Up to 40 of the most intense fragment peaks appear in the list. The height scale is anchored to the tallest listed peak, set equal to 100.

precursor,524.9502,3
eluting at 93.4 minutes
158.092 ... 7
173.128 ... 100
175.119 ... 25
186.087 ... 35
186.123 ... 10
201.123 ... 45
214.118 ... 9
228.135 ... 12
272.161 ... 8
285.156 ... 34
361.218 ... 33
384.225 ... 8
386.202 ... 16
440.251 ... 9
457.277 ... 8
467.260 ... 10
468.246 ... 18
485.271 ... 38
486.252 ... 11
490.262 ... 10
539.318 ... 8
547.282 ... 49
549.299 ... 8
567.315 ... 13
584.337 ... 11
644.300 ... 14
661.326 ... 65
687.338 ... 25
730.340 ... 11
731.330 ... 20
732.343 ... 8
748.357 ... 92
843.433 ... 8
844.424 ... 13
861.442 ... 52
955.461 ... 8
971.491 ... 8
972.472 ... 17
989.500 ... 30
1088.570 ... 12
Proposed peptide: SLANVVQLSNGESVR
Match confidence: 99%
Runners-up: none
Formula: C65H113N21O24 | Monoisotopic mass: 1571.8267 Da | Mass error: +1.3 ppm | Explained intensity: 91% | Order taken from the database: S1-L2, S13-V14
Peaks accounted for: {"y1-NH3": 158.09, "a2": 173.13, "y1": 175.12, "AN internal": 186.09, "NV-CO internal": 186.12, "b2": 201.12, "NV internal": 214.12, "VQ internal": 228.14, "b3": 272.16, "ANV internal": 285.16, "y3": 361.22, "ANVV internal": 384.23, "b4": 386.20, "a5": 457.28, "b5-H2O": 467.26, "b5-NH3": 468.25, "b5": 485.27, "y9-H2O^2": 486.25, "y4": 490.26, "y5": 547.28, "b6-NH3": 567.32, "b6": 584.34, "y6-NH3": 644.30, "y6": 661.33, "y7-H2O": 730.34, "y7-NH3": 731.33, "y7": 748.36, "y8-H2O": 843.43, "y8": 861.44, "y9-H2O": 971.49, "y9-NH3": 972.47, "y9": 989.50, "y10": 1088.57}

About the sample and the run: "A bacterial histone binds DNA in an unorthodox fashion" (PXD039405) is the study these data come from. Protease for the digest: trypsin. The peptide ions were fragmented by HCD.